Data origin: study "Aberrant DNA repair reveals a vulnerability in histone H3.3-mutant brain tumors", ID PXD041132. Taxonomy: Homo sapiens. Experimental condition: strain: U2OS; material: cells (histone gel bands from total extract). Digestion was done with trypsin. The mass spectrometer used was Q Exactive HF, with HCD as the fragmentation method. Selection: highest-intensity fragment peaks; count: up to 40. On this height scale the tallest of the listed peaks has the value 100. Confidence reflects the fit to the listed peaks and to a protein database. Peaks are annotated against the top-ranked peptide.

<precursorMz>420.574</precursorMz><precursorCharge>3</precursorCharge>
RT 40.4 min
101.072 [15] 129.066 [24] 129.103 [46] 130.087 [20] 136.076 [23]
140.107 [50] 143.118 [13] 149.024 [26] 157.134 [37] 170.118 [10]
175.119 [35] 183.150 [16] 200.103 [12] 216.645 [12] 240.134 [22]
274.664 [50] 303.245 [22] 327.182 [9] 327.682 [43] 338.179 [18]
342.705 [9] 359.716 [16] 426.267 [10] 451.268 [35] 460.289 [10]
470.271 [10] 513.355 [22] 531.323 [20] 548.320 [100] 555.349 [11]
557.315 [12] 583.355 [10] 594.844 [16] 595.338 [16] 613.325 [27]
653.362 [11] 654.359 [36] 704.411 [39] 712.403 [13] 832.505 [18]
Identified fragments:
m/z 175.12: y1
m/z 338.18: y2
m/z 451.27: y3
m/z 548.32: y4
m/z 274.66: y4^2+
m/z 704.41: y6
m/z 832.51: y7
m/z 594.84: y11^2+
m/z 129.07: b2
m/z 200.10: b3
m/z 613.33: b7
m/z 712.40: b8
m/z 101.07: a2
m/z 136.08: Y immonium
Match: AGAVEKGVPLYR
Confidence: 99%
Elemental formula: C57H94N16O16
Matched intensity: 45%
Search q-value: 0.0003
Source protein: Alpha-enolase (ENO1, P06733)
Residues: 121-132
Neutral mass: 1258.700 Da
Order taken from the database: V4-E5